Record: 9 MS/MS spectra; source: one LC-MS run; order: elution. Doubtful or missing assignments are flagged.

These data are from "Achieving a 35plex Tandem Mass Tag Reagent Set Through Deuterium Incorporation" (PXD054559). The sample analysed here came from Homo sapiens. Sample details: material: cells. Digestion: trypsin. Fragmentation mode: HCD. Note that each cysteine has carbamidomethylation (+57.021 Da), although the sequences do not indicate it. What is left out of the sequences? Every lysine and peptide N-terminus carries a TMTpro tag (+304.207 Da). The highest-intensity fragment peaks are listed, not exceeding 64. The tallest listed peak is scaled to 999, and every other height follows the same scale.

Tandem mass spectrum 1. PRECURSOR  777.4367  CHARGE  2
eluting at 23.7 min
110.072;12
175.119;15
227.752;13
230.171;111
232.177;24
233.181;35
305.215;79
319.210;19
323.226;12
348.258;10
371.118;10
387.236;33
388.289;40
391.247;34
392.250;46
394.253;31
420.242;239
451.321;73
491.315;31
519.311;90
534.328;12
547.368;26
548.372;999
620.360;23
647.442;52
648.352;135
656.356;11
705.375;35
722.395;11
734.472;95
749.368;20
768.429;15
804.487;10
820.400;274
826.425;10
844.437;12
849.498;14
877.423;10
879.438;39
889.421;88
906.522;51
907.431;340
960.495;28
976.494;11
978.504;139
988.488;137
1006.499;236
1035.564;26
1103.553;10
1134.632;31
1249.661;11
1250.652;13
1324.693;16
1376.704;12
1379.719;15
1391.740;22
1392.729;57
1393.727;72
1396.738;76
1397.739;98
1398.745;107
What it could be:
1) DVEGDSVPK (confidence 99%)
Backbone bonds with an ion: 8 of 8
Matched peaks:
110.072;12 (n/a)
175.119;15 (n/a)
227.752;13 (n/a)
230.171;111 (n/a)
232.177;24 (n/a)
233.181;35 (n/a)
305.215;79 (whole tag)
319.210;19 (n/a)
323.226;12 (n/a)
348.258;10 (n/a)
371.118;10 (n/a)
387.236;33 (n/a)
388.289;40 (n/a)
391.247;34 (n/a)
392.250;46 (a_1)
394.253;31 (n/a)
420.242;239 (b_1)
451.321;73 (y_1)
491.315;31 (a_2)
519.311;90 (b_2)
534.328;12 (n/a)
547.368;26 (n/a)
548.372;999 (y_2)
620.360;23 (a_3)
647.442;52 (y_3)
648.352;135 (b_3)
656.356;11 (n/a)
705.375;35 (b_4)
722.395;11 (n/a)
734.472;95 (y_4)
749.368;20 (n/a)
768.429;15 (precursor-H2O++)
804.487;10 (n/a)
820.400;274 (b_5)
826.425;10 (n/a)
844.437;12 (n/a)
849.498;14 (y_5)
877.423;10 (n/a)
879.438;39 (a_6)
889.421;88 (b_6-H2O)
906.522;51 (y_6)
907.431;340 (b_6)
960.495;28 (n/a)
976.494;11 (n/a)
978.504;139 (a_7)
988.488;137 (b_7-H2O)
1006.499;236 (b_7)
1035.564;26 (y_7)
1103.553;10 (b_8)
1134.632;31 (y_8)
1249.661;11 (n/a)
1250.652;13 (n/a)
1324.693;16 (n/a)
1376.704;12 (n/a)
1379.719;15 (n/a)
1391.740;22 (n/a)
1392.729;57 (n/a)
1393.727;72 (n/a)
1396.738;76 (n/a)
1397.739;98 (n/a)
1398.745;107 (n/a)

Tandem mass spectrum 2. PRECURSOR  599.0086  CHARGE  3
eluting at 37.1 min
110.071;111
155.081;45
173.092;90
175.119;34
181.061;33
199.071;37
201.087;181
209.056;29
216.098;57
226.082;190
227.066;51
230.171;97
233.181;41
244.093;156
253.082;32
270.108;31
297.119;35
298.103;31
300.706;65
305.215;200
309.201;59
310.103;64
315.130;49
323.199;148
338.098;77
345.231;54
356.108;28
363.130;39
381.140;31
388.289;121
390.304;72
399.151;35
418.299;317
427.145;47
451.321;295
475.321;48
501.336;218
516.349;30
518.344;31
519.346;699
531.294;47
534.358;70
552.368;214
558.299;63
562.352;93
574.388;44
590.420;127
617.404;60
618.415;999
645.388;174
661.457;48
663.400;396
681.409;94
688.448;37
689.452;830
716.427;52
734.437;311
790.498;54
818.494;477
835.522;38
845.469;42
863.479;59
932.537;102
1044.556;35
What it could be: unidentified

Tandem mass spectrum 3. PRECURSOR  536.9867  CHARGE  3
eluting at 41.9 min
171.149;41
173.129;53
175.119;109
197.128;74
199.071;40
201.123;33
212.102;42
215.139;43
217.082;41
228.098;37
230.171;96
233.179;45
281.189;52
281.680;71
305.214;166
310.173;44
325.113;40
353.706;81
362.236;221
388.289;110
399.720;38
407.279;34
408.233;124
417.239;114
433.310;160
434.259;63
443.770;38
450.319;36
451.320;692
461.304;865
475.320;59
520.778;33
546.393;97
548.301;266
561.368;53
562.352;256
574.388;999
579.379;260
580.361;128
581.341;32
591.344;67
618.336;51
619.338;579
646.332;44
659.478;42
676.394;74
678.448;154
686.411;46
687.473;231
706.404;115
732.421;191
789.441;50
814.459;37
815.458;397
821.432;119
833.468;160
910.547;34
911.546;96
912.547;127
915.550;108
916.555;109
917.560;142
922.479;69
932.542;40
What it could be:
1) GVLLTDGS[-18.0106]EK (confidence 75%)
2) GVLLTDGSE[-18.0106]K (confidence 5%)
3) GVLLTD[-18.0106]GSEK (confidence 5%)
4) something else (confidence 15%)
Localization is not certain.
Matched peaks (best match):
171.149;41 (n/a)
173.129;53 (n/a)
175.119;109 (n/a)
197.128;74 (internal LT-H2O)
199.071;40 (internal S[-18.0106]E)
201.123;33 (n/a)
212.102;42 (n/a)
215.139;43 (internal LT)
217.082;41 (internal TD)
228.098;37 (n/a)
230.171;96 (n/a)
233.179;45 (n/a)
281.189;52 (n/a)
281.680;71 (y_2-H2O++)
305.214;166 (whole tag)
310.173;44 (n/a)
325.113;40 (n/a)
353.706;81 (y_4++)
362.236;221 (b_1)
388.289;110 (n/a)
399.720;38 (n/a)
407.279;34 (n/a)
408.233;124 (n/a)
417.239;114 (n/a)
433.310;160 (a_2)
434.259;63 (n/a)
443.770;38 (n/a)
450.319;36 (n/a)
451.320;692 (y_1)
461.304;865 (b_2)
475.320;59 (n/a)
520.778;33 (n/a)
546.393;97 (a_3)
548.301;266 (n/a)
561.368;53 (n/a)
562.352;256 (y_2-H2O)
574.388;999 (b_3)
579.379;260 (n/a)
580.361;128 (y_2)
581.341;32 (n/a)
591.344;67 (n/a)
618.336;51 (n/a)
619.338;579 (n/a)
646.332;44 (n/a)
659.478;42 (a_4)
676.394;74 (n/a)
678.448;154 (n/a)
686.411;46 (n/a)
687.473;231 (b_4)
706.404;115 (y_4)
732.421;191 (n/a)
789.441;50 (n/a)
814.459;37 (n/a)
815.458;397 (n/a)
821.432;119 (y_5)
833.468;160 (n/a)
910.547;34 (n/a)
911.546;96 (n/a)
912.547;127 (n/a)
915.550;108 (n/a)
916.555;109 (n/a)
917.560;142 (n/a)
922.479;69 (y_6)
932.542;40 (n/a)

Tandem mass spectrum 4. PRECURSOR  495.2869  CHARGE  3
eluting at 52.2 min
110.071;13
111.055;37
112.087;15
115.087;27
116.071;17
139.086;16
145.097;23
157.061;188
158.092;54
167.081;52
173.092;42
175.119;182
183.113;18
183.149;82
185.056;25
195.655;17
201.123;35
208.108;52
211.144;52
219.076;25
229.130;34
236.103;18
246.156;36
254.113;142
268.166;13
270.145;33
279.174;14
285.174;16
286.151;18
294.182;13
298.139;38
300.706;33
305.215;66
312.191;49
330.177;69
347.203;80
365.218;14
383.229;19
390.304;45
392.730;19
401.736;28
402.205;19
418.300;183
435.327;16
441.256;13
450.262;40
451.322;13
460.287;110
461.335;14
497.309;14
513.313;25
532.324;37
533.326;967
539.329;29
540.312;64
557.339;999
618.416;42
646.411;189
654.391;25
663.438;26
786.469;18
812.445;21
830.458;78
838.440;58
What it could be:
1) LDIDS[-18.0106]PPITAR (confidence 45%)
2) LDID[-18.0106]SPPITAR (confidence 40%)
Localization is not certain.
Matched peaks (best match):
110.071;13 (n/a)
111.055;37 (n/a)
112.087;15 (immonium R-NH3)
115.087;27 (n/a)
116.071;17 (n/a)
139.086;16 (internal S[-18.0106]P-CO)
145.097;23 (internal TA-CO)
157.061;188 (internal DS[-18.0106]-CO)
158.092;54 (y_1-NH3)
167.081;52 (internal S[-18.0106]P)
173.092;42 (internal TA)
175.119;182 (y_1)
183.113;18 (n/a)
183.149;82 (internal PI-CO)
185.056;25 (internal DS[-18.0106])
195.655;17 (n/a)
201.123;35 (n/a)
208.108;52 (n/a)
211.144;52 (internal PI)
219.076;25 (n/a)
229.130;34 (y_2-NH3)
236.103;18 (n/a)
246.156;36 (y_2)
254.113;142 (n/a)
268.166;13 (n/a)
270.145;33 (n/a)
279.174;14 (y_5++)
285.174;16 (n/a)
286.151;18 (n/a)
294.182;13 (internal PIT-H2O)
298.139;38 (internal IDS[-18.0106])
300.706;33 (n/a)
305.215;66 (whole tag)
312.191;49 (internal PIT)
330.177;69 (y_3-NH3)
347.203;80 (y_3)
365.218;14 (n/a)
383.229;19 (internal PITA)
390.304;45 (a_1)
392.730;19 (n/a)
401.736;28 (n/a)
402.205;19 (n/a)
418.300;183 (b_1)
435.327;16 (n/a)
441.256;13 (n/a)
450.262;40 (n/a)
451.322;13 (n/a)
460.287;110 (y_4)
461.335;14 (n/a)
497.309;14 (n/a)
513.313;25 (n/a)
532.324;37 (n/a)
533.326;967 (b_2)
539.329;29 (y_5-H2O)
540.312;64 (y_5-NH3)
557.339;999 (y_5)
618.416;42 (a_3)
646.411;189 (b_3)
654.391;25 (y_6)
663.438;26 (n/a)
786.469;18 (n/a)
812.445;21 (b_5-H2O)
830.458;78 (b_5)
838.440;58 (y_8)

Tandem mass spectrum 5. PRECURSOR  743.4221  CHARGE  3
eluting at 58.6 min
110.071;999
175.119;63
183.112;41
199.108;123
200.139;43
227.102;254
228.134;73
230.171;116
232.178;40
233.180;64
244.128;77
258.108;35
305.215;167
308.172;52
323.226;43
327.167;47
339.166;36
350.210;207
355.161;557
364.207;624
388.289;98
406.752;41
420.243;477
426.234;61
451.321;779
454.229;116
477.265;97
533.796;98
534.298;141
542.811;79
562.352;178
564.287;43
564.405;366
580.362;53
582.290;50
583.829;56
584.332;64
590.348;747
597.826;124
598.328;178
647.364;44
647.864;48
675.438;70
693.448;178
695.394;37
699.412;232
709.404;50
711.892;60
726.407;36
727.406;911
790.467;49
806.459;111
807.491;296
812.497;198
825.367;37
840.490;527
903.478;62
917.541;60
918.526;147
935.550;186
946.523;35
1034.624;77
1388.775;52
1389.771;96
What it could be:
1) N[+0.9840]GLHLPEQVQNEIK (confidence 99%)
Backbone bonds with an ion: 12 of 13
Matched peaks:
110.071;999 (immonium H)
175.119;63 (n/a)
183.112;41 (n/a)
199.108;123 (internal PE-CO)
200.139;43 (internal QV-CO)
227.102;254 (internal PE)
228.134;73 (internal QV)
230.171;116 (n/a)
232.178;40 (n/a)
233.180;64 (n/a)
244.128;77 (n/a)
258.108;35 (internal EQ)
305.215;167 (whole tag)
308.172;52 (internal GLH)
323.226;43 (n/a)
327.167;47 (n/a)
339.166;36 (n/a)
350.210;207 (n/a)
355.161;557 (internal PEQ)
364.207;624 (b_4++)
388.289;98 (n/a)
406.752;41 (n/a)
420.243;477 (b_1)
426.234;61 (n/a)
451.321;779 (y_1)
454.229;116 (internal PEQV)
477.265;97 (b_2)
533.796;98 (b_7++)
534.298;141 (n/a)
542.811;79 (n/a)
562.352;178 (a_3)
564.287;43 (n/a)
564.405;366 (y_2)
580.362;53 (n/a)
582.290;50 (internal PEQVQ)
583.829;56 (n/a)
584.332;64 (n/a)
590.348;747 (b_3)
597.826;124 (b_8++)
598.328;178 (b_8++ iso1)
647.364;44 (b_9++)
647.864;48 (b_9++ iso1)
675.438;70 (y_3-H2O)
693.448;178 (y_3)
695.394;37 (n/a)
699.412;232 (a_4)
709.404;50 (b_4-H2O)
711.892;60 (n/a)
726.407;36 (n/a)
727.406;911 (b_4)
790.467;49 (y_4-NH3)
806.459;111 (n/a)
807.491;296 (y_4)
812.497;198 (a_5)
825.367;37 (n/a)
840.490;527 (b_5)
903.478;62 (n/a)
917.541;60 (y_5-H2O)
918.526;147 (y_5-NH3)
935.550;186 (y_5)
946.523;35 (n/a)
1034.624;77 (y_6)
1388.775;52 (y_9)
1389.771;96 (n/a)

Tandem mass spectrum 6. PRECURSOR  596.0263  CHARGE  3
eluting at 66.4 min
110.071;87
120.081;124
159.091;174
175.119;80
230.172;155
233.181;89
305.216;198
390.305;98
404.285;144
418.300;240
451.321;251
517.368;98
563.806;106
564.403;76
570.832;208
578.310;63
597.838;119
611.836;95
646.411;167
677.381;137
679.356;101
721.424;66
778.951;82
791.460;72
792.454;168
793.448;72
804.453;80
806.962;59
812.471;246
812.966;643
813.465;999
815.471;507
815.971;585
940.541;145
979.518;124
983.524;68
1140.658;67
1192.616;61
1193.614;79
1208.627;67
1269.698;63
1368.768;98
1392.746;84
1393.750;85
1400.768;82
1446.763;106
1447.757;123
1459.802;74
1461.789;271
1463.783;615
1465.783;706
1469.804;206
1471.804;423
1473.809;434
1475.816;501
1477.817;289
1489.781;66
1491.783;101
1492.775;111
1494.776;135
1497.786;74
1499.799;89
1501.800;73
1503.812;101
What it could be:
1) LVESLPQEIK, carrying a sodium ion in place of a proton (+21.982 Da) at an undetermined site (confidence 40%)
2) something else (confidence 60%)
Matched peaks:
110.071;87 (n/a)
120.081;124 (n/a)
159.091;174 (n/a)
175.119;80 (n/a)
230.172;155 (n/a)
233.181;89 (n/a)
305.216;198 (whole tag)
390.305;98 (a_1)
404.285;144 (n/a)
418.300;240 (b_1)
451.321;251 (y_1)
517.368;98 (b_2)
563.806;106 (n/a)
564.403;76 (y_2)
570.832;208 (y_7++)
578.310;63 (n/a)
597.838;119 (n/a)
611.836;95 (n/a)
646.411;167 (b_3)
677.381;137 (n/a)
679.356;101 (n/a)
721.424;66 (n/a)
778.951;82 (n/a)
791.460;72 (n/a)
792.454;168 (n/a)
793.448;72 (n/a)
804.453;80 (n/a)
806.962;59 (n/a)
812.471;246 (n/a)
812.966;643 (n/a)
813.465;999 (n/a)
815.471;507 (n/a)
815.971;585 (n/a)
940.541;145 (y_5)
979.518;124 (n/a)
983.524;68 (n/a)
1140.658;67 (y_7)
1192.616;61 (n/a)
1193.614;79 (n/a)
1208.627;67 (n/a)
1269.698;63 (y_8)
1368.768;98 (y_9)
1392.746;84 (n/a)
1393.750;85 (n/a)
1400.768;82 (n/a)
1446.763;106 (n/a)
1447.757;123 (n/a)
1459.802;74 (n/a)
1461.789;271 (n/a)
1463.783;615 (n/a)
1465.783;706 (n/a)
1469.804;206 (n/a)
1471.804;423 (n/a)
1473.809;434 (n/a)
1475.816;501 (n/a)
1477.817;289 (n/a)
1489.781;66 (n/a)
1491.783;101 (n/a)
1492.775;111 (n/a)
1494.776;135 (n/a)
1497.786;74 (n/a)
1499.799;89 (n/a)
1501.800;73 (n/a)
1503.812;101 (n/a)

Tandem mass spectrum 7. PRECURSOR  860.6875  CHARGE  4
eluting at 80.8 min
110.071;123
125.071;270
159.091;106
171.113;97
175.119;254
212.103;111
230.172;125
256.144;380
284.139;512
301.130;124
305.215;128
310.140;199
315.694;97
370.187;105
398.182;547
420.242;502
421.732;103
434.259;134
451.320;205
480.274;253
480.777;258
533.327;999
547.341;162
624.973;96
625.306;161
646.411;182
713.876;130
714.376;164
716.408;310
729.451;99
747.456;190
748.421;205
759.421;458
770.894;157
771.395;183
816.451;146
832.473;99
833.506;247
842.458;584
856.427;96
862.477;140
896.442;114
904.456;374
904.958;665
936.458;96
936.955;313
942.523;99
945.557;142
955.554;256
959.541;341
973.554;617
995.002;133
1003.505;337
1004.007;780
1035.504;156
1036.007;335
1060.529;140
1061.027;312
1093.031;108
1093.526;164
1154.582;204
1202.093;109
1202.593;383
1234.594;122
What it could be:
1) DLPETIPWNPTPSM[+15.9949]GGPGTPDSRPPFLSR (confidence 90%)
Backbone bonds with an ion: 11 of 28
Matched peaks:
110.071;123 (n/a)
125.071;270 (n/a)
159.091;106 (immonium W)
171.113;97 (n/a)
175.119;254 (y_1)
212.103;111 (internal GGP)
230.172;125 (n/a)
256.144;380 (n/a)
284.139;512 (n/a)
301.130;124 (n/a)
305.215;128 (whole tag)
310.140;199 (n/a)
315.694;97 (n/a)
370.187;105 (n/a)
398.182;547 (internal PWN)
420.242;502 (b_1)
421.732;103 (n/a)
434.259;134 (n/a)
451.320;205 (n/a)
480.274;253 (y_8++)
480.777;258 (y_8++ iso1)
533.327;999 (b_2)
547.341;162 (n/a)
624.973;96 (n/a)
625.306;161 (n/a)
646.411;182 (n/a)
713.876;130 (y_13++)
714.376;164 (y_13++ iso1)
716.408;310 (y_6)
729.451;99 (n/a)
747.456;190 (n/a)
748.421;205 (n/a)
759.421;458 (b_4)
770.894;157 (y_15++)
771.395;183 (y_15++ iso1)
816.451;146 (n/a)
832.473;99 (n/a)
833.506;247 (n/a)
842.458;584 (b_5-H2O)
856.427;96 (precursor-NH3++++)
862.477;140 (n/a)
896.442;114 (n/a)
904.456;374 (y_18-CH4SO++)
904.958;665 (y_18-CH4SO++ iso1)
936.458;96 (y_18++)
936.955;313 (n/a)
942.523;99 (y_8-NH3)
945.557;142 (a_6)
955.554;256 (n/a)
959.541;341 (y_8)
973.554;617 (b_6)
995.002;133 (n/a)
1003.505;337 (y_20-CH4SO++)
1004.007;780 (y_20-CH4SO++ iso1)
1035.504;156 (y_20++)
1036.007;335 (y_20++ iso1)
1060.529;140 (n/a)
1061.027;312 (n/a)
1093.031;108 (n/a)
1093.526;164 (n/a)
1154.582;204 (n/a)
1202.093;109 (n/a)
1202.593;383 (n/a)
1234.594;122 (n/a)

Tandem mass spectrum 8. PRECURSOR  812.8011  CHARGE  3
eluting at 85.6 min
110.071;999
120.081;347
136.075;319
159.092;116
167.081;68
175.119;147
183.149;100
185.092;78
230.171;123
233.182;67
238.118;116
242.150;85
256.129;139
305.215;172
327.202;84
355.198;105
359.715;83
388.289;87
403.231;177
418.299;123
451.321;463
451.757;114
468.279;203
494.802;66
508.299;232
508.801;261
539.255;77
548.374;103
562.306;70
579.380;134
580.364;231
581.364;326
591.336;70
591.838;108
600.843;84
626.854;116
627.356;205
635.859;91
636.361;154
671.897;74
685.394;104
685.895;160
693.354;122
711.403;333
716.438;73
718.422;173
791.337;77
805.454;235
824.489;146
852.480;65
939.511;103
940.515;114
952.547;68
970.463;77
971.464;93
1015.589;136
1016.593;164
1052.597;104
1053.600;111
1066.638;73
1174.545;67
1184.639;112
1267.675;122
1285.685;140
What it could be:
1) YIHSPLPSAVLQIMEK with an M+2 precursor (confidence 70%)
2) YIHSPLPSAVLQ[+0.9840]IMEK with an M+1 precursor (confidence 20%)
The extra dalton could be deamidation or an isotope peak.
Matched peaks (best match):
110.071;999 (immonium H)
120.081;347 (n/a)
136.075;319 (immonium Y)
159.092;116 (n/a)
167.081;68 (internal SP-H2O)
175.119;147 (n/a)
183.149;100 (n/a)
185.092;78 (internal SP)
230.171;123 (n/a)
233.182;67 (n/a)
238.118;116 (internal PSA-H2O)
242.150;85 (internal LQ)
256.129;139 (internal PSA)
305.215;172 (whole tag)
327.202;84 (n/a)
355.198;105 (internal PSAV)
359.715;83 (b_3++)
388.289;87 (n/a)
403.231;177 (b_4++)
418.299;123 (n/a)
451.321;463 (y_1)
451.757;114 (b_5++)
468.279;203 (b_1)
494.802;66 (n/a)
508.299;232 (b_6++)
508.801;261 (b_6++ iso1)
539.255;77 (n/a)
548.374;103 (n/a)
562.306;70 (n/a)
579.380;134 (n/a)
580.364;231 (y_2)
581.364;326 (b_2)
591.336;70 (b_8-H2O++)
591.838;108 (b_8-H2O++ iso1)
600.843;84 (n/a)
626.854;116 (b_9-H2O++)
627.356;205 (b_9-H2O++ iso1)
635.859;91 (b_9++)
636.361;154 (b_9++ iso1)
671.897;74 (n/a)
685.394;104 (b_10++)
685.895;160 (b_10++ iso1)
693.354;122 (n/a)
711.403;333 (y_3)
716.438;73 (n/a)
718.422;173 (b_3)
791.337;77 (n/a)
805.454;235 (b_4)
824.489;146 (y_4)
852.480;65 (n/a)
939.511;103 (n/a)
940.515;114 (n/a)
952.547;68 (y_5)
970.463;77 (n/a)
971.464;93 (n/a)
1015.589;136 (b_6)
1016.593;164 (b_6 iso1)
1052.597;104 (n/a)
1053.600;111 (n/a)
1066.638;73 (n/a)
1174.545;67 (n/a)
1184.639;112 (n/a)
1267.675;122 (n/a)
1285.685;140 (n/a)

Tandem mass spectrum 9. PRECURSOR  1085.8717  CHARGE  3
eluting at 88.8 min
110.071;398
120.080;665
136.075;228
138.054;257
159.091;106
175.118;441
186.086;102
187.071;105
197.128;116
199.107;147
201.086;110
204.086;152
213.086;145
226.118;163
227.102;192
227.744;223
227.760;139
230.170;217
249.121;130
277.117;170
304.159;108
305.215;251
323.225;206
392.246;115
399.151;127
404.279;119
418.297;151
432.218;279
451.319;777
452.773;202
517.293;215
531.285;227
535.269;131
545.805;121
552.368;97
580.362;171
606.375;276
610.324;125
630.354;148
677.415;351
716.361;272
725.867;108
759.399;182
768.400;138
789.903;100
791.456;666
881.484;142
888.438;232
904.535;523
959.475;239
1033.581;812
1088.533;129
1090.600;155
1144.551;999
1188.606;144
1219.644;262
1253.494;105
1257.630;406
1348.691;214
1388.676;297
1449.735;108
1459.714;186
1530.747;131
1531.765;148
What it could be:
1) STLANLEGEETFEAAMLGQAEEVVQER (confidence 99%)
Backbone bonds with an ion: 23 of 26
Matched peaks:
110.071;398 (n/a)
120.080;665 (immonium F)
136.075;228 (n/a)
138.054;257 (n/a)
159.091;106 (n/a)
175.118;441 (y_1)
186.086;102 (internal AN)
187.071;105 (internal EG)
197.128;116 (n/a)
199.107;147 (n/a)
201.086;110 (internal EA)
204.086;152 (n/a)
213.086;145 (n/a)
226.118;163 (n/a)
227.102;192 (n/a)
227.744;223 (n/a)
227.760;139 (n/a)
230.170;217 (n/a)
249.121;130 (internal TF)
277.117;170 (internal FE)
304.159;108 (y_2)
305.215;251 (whole tag)
323.225;206 (n/a)
392.246;115 (b_1)
399.151;127 (n/a)
404.279;119 (n/a)
418.297;151 (n/a)
432.218;279 (y_3)
451.319;777 (n/a)
452.773;202 (n/a)
517.293;215 (n/a)
531.285;227 (y_4)
535.269;131 (y_9-H2O++)
545.805;121 (n/a)
552.368;97 (n/a)
580.362;171 (n/a)
606.375;276 (b_3)
610.324;125 (n/a)
630.354;148 (y_5)
677.415;351 (b_4)
716.361;272 (n/a)
725.867;108 (n/a)
759.399;182 (y_6)
768.400;138 (n/a)
789.903;100 (n/a)
791.456;666 (b_5)
881.484;142 (n/a)
888.438;232 (y_7)
904.535;523 (b_6)
959.475;239 (y_8)
1033.581;812 (b_7)
1088.533;129 (n/a)
1090.600;155 (b_8)
1144.551;999 (y_10)
1188.606;144 (n/a)
1219.644;262 (b_9)
1253.494;105 (n/a)
1257.630;406 (y_11)
1348.691;214 (b_10)
1388.676;297 (y_12)
1449.735;108 (b_11)
1459.714;186 (y_13)
1530.747;131 (y_14)
1531.765;148 (n/a)